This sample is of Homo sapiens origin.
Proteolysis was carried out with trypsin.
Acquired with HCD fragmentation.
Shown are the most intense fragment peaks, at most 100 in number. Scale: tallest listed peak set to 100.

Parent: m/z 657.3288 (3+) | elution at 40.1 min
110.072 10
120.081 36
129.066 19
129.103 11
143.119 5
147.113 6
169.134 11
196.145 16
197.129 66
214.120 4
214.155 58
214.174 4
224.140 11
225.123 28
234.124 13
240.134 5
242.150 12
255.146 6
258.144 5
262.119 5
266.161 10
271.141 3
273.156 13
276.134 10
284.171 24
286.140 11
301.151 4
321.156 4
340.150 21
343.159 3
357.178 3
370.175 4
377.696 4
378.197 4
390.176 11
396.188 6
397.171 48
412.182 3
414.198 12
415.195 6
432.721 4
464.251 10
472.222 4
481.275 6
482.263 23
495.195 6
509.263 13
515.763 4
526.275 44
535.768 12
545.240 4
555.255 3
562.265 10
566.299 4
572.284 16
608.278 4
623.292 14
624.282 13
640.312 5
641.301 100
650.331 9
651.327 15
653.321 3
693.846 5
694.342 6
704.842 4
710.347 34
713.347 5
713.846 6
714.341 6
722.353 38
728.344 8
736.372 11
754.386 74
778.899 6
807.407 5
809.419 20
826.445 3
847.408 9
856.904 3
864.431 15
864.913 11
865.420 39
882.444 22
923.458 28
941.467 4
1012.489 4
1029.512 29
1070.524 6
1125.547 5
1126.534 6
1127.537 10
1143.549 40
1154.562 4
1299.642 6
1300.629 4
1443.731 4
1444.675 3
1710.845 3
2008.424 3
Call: QIDGIGSGVNFQLN(deam)NQHK
Conf.: near certain, 98%
PTMs: deamidation on N14
Formula: C84H132N26O29
Error: -0.4 ppm
Intensity explained: 74%
Bond coverage: 14 of 17
Taxon: Homo sapiens
Neutral mass: 1968.965 Da
Marked peaks: 147.113 [y1]; 284.171 [y2]; 526.275 [y4]; 641.301 [y5]; 321.156 [y5(2+)]; 754.386 [y6]; 377.696 [y6(2+)]; 882.444 [y7]; 1029.512 [y8]; 1143.549 [y9]; 572.284 [y9(2+)]; 1299.642 [y11]; 650.331 [y11(2+)]; 693.846 [y12(2+)]; 722.353 [y13(2+)]; 778.899 [y14(2+)]; 807.407 [y15(2+)]; 864.913 [y16(2+)]; 242.150 [b2]; 357.178 [b3]; 414.198 [b4]; 941.467 [b10]; 129.103 [y1-H2O]; 266.161 [y2-H2O]; 624.282 [y5-NH3]; 865.420 [y7-NH3]; 1012.489 [y8-NH3]; 1126.534 [y9-NH3]; 713.347 [y13-H2O(2+)]; 713.846 [y13-NH3(2+)]; 1710.845 [y16-H2O]; 224.140 [b2-H2O]; 225.123 [b2-NH3]; 340.150 [b3-NH3]; 396.188 [b4-H2O]; 397.171 [b4-NH3]; 509.263 [b5-H2O]; 566.299 [b6-H2O]; 653.321 [b7-H2O]; 710.347 [b8-H2O]; 809.419 [b9-H2O]; 923.458 [b10-H2O]; 1070.524 [b11-H2O]; 214.155 [a2]; 651.327 [parent-H2O(3+)]; 214.120 [int. VN]; 234.124 [int. NF-CO]; 240.134 [int. IGS-H2O]; 258.144 [int. IGS]; 262.119 [int. NF]; 271.141 [int. GVN]; 276.134 [int. FQ]; 286.140 [int. IDG]; 301.151 [int. GSGV]; 343.159 [int. LN(deam)N]; 390.176 [int. NFQ]; 495.195 [int. N(deam)NQH]; 110.072 [Imm-H]; 120.081 [Imm-F]; 694.342 [y12(2+)+i]